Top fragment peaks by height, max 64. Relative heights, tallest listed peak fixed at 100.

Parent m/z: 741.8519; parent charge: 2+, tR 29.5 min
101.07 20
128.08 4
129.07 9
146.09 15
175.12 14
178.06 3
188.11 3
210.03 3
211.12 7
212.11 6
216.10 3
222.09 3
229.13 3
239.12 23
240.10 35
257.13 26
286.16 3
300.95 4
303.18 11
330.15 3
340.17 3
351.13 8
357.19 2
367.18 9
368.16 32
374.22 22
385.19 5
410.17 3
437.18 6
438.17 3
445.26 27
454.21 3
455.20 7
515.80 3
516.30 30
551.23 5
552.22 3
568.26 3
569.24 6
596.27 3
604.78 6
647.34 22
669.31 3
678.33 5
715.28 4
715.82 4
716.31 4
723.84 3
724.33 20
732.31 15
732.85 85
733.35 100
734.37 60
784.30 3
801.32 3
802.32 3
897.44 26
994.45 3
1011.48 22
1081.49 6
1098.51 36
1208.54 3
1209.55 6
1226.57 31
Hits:
#1 QQQSNYSMAAAQR, probability 99%
Modifications: none; Chemical formula: C59H95N21O22S; Calculated monoisotopic mass: 1481.6681 Da; Precursor mass error: +14.2 ppm; Intensity explained: 83%; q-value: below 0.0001; Protein: Metal-dependent carboxypeptidase (KII88_07630, A0AB35G0K7); Residues: 205-217; Precursor neutral mass: 1481.689 Da
Annotation: a1 at 101.07 | y1 at 175.12 | internal QS-28 at 188.11 | internal QS at 216.10 | a2 at 229.13 | b2-18 at 239.12 | b2-17 at 240.10 | b2 at 257.13 | y2-17 at 286.16 | y2 at 303.18 | internal QSN at 330.15 | a3 at 357.19 | b3-18 at 367.18 | b3-17 at 368.16 | y3 at 374.22 | b3 at 385.19 | y4 at 445.26 | b4-18 at 454.21 | b4-17 at 455.20 | y5 at 516.30 | b5-18 at 568.26 | b5-17 at 569.24 | y11-18^2 at 604.78 | y6 at 647.34 | b6-17 at 732.31 | precursor-18^2 at 732.85 | precursor-18^2+i at 733.35 | y7 at 734.37 | y8 at 897.44 | y9-17 at 994.45 | y9 at 1011.48 | y10-17 at 1081.49 | y10 at 1098.51 | y11-17 at 1209.55 | y11 at 1226.57

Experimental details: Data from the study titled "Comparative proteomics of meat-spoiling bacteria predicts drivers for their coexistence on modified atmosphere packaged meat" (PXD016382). The sample: material: bacterial cells; medium: meat simulation medium; time: exponential growth phase. The proteins were cleaved with trypsin. Mass spectrometer Q Exactive HF-X, fragmentation HCD.